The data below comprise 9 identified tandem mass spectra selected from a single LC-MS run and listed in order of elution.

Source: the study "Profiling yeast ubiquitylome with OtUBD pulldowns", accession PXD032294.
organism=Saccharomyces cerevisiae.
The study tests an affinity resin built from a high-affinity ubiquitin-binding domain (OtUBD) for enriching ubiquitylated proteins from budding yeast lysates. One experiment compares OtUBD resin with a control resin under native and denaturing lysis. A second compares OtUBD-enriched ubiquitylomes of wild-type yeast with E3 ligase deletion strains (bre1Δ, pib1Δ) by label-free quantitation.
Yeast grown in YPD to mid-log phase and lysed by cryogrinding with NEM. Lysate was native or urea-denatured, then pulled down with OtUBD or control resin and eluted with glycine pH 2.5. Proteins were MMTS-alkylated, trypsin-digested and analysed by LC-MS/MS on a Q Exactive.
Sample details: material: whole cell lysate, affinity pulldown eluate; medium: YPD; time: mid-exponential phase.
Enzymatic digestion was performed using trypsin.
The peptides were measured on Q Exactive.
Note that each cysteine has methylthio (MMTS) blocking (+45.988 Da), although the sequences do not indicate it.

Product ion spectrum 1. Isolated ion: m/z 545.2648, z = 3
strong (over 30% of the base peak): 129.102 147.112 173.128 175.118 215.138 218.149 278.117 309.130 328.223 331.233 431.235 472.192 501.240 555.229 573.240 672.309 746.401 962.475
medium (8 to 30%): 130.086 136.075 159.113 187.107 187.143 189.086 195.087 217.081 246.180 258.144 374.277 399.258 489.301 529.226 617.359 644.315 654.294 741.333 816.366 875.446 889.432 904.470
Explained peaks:
147.11,y1
246.18,y2
374.28,y3
489.30,y4
617.36,y5
746.40,y6
875.45,y7
962.48,y8
195.09,b2
309.13,b3
472.19,b4
573.24,b5
672.31,b6
129.10,y1-H2O
130.09,y1-NH3
555.23,b5-H2O
278.12,b5-H2O²⁺
654.29,b6-H2O
741.33,b7-H2O
644.32,a6
159.11,internal-VS-CO
187.11,internal-VS
189.09,internal-SE-CO
217.08,internal-SE
136.08,immonium Y
Sequence: HGNYTVSEEQDKVK
Certainty: near certain
Elemental formula: C69H108N20O26; Precursor error: -1.1 ppm; Protein: Manganese transporter SMF1 (SMF1, P38925); Protein's organism: Saccharomyces cerevisiae

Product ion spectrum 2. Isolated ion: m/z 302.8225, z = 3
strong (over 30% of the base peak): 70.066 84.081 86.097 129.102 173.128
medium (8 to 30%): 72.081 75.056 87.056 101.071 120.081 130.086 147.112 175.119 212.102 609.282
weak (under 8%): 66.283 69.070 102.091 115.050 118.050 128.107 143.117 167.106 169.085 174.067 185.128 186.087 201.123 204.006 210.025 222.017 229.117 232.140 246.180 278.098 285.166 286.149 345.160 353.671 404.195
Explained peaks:
147.11,y1
609.28,y5
353.67,y6²⁺
201.12,b2
129.10,y1-H2O
130.09,y1-NH3
345.16,y6-NH3²⁺
173.13,a2
186.09,internal-NA
212.10,internal-PN
278.10,internal-CK
70.07,immonium P
84.08,immonium K-NH3
86.10,immonium L/I
87.06,immonium N
Sequence: SIPNACKK
Certainty: very likely
Elemental formula: C37H67N11O11S2; Precursor error: -0.7 ppm; Protein: Valine/tyrosine/tryptophan amino-acid permease 1 (TAT1, P38085); Protein's organism: Saccharomyces cerevisiae

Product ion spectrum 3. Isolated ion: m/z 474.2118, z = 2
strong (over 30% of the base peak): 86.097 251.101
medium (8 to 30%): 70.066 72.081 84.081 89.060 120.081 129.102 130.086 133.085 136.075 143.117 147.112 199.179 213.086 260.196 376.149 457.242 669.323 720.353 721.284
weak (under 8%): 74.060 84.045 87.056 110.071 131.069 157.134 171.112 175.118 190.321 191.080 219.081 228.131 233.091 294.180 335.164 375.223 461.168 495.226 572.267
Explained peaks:
147.11,y1
294.18,y2
457.24,y3
572.27,y4
669.32,y5
335.16,y5²⁺
376.15,b3
129.10,y1-H2O
130.09,y1-NH3
251.10,a2
213.09,internal-PD
70.07,immonium P
84.08,immonium K-NH3
120.08,immonium F
136.08,immonium Y
Sequence: DYPDYFK
Certainty: near certain
Elemental formula: C46H58N8O14; Precursor error: +1.9 ppm; Protein: Nuclear protein STH1/NPS1 (STH1, P32597); Protein's organism: Saccharomyces cerevisiae

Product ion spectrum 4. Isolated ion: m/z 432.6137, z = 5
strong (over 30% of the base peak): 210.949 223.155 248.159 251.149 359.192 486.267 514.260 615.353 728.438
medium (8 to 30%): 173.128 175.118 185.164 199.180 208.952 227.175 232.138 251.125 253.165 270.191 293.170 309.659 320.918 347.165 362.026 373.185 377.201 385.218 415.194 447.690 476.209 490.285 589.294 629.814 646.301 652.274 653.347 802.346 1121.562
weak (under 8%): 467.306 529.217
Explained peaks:
248.16,y2
377.20,y3
490.29,y4
653.35,y5
802.35,y6
270.19,b2
385.22,b3
514.26,b4
1121.56,b10
629.81,b11²⁺
359.19,y3-H2O
253.17,b2-NH3
486.27,a4
Sequence: LRDEVSGNHLHVCYIETK
Certainty: near certain
Elemental formula: C92H147N27O29S2; Precursor error: +1.0 ppm

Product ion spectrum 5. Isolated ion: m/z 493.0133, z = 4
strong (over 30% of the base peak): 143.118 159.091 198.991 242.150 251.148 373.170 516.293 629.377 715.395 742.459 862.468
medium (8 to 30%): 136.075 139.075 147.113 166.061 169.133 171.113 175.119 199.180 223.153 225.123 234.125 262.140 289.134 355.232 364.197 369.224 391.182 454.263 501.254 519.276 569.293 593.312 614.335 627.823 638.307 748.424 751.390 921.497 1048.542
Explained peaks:
147.11,y1
262.14,y2
391.18,y3
519.28,y4
715.40,y6
862.47,y7
1048.54,y8
593.31,y9²⁺
171.11,b2
921.50,b8
627.82,b10²⁺
373.17,y3-H2O
143.12,a2
223.15,internal-LH-CO
251.15,internal-LH
454.26,internal-PVKE
569.29,internal-PVKED
136.08,immonium Y
159.09,immonium W
Sequence: GILHYSLHWFPVKEDK
Certainty: near certain
Elemental formula: C95H137N23O23; Precursor error: -0.8 ppm; Protein: Tricalbin-3 (TCB3, Q03640); Protein's organism: Saccharomyces cerevisiae

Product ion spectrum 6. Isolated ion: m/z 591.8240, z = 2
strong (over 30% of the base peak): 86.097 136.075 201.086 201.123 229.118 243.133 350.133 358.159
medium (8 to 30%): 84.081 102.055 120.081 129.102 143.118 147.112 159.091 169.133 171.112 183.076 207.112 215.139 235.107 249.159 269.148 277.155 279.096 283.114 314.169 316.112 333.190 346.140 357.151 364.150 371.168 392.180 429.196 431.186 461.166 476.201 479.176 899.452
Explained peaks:
147.11,y1
899.45,y7
171.11,b2
129.10,y1-H2O
277.16,y2-NH3
143.12,a2
314.17,internal-IEA
84.08,immonium K-NH3
86.10,immonium L/I
102.06,immonium E
120.08,immonium F
136.08,immonium Y
Sequence: AVIEAIEYFK
Certainty: very likely
Elemental formula: C57H87N11O16; Precursor error: +0.2 ppm; Protein: SPS-sensor serine protease component SSY5 (SSY5, P47002); Protein's organism: Saccharomyces cerevisiae

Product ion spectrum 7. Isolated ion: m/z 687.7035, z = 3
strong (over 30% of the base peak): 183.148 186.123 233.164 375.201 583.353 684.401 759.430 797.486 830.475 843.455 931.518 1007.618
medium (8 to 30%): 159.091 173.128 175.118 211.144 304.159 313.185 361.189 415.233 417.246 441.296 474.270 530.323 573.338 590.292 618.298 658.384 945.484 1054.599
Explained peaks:
175.12,y1
304.16,y2
417.25,y3
530.32,y4
658.38,y5
759.43,y6
830.48,y7
931.52,y8
375.20,b3
474.27,b4
573.34,b5
233.16,a2
313.19,internal-NVV
Sequence: LFNVVVQDSQTATQLLER
Certainty: near certain
Elemental formula: C90H149N25O30; Precursor error: -0.8 ppm; Protein: Structural maintenance of chromosomes protein 2 (SMC2, P38989); Protein's organism: Saccharomyces cerevisiae

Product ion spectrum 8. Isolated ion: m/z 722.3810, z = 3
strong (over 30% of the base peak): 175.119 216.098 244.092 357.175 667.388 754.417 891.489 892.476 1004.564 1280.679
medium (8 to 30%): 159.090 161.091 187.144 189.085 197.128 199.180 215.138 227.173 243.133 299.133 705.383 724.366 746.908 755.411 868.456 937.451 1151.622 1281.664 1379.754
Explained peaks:
175.12,y1
667.39,y6
754.42,y7
891.49,y8
1004.56,y9
1151.62,y10
1280.68,y11
1379.75,y12
746.91,y13²⁺
868.46,y15²⁺
189.09,b2
299.13,b3-H2O
161.09,a2
215.14,internal-EL-CO
216.10,internal-SQ
243.13,internal-EL
244.09,internal-NE
357.18,internal-LNE
Sequence: TSQLNELVEFLHSPQPAVR
Certainty: near certain
Elemental formula: C96H153N27O30; Precursor error: -3.0 ppm; Protein: Protein HGH1 (HGH1, P48362); Protein's organism: Saccharomyces cerevisiae

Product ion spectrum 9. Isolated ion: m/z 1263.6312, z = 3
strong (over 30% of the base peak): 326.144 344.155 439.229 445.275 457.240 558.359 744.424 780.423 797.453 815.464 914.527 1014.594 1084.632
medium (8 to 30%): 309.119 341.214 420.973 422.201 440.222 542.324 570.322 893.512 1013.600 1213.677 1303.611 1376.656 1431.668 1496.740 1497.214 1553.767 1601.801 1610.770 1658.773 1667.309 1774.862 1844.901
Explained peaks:
445.28,y4
558.36,y5
744.42,y7
815.46,y8
914.53,y9
1013.60,y10
1084.63,y11
1213.68,y12
344.16,b3
457.24,b4
570.32,b5
797.45,b7
1431.67,y26-NH3²⁺
326.14,b3-H2O
439.23,b4-H2O
780.42,b7-NH3
893.51,b8-NH3
Sequence: NQTLINLLQFSSQNSEKEDEEQEAVVAGELGQLK
Certainty: very likely
Elemental formula: C161H262N44O61; Precursor error: -0.9 ppm; Protein: Oligomycin resistance ATP-dependent permease YOR1 (YOR1, P53049); Protein's organism: Saccharomyces cerevisiae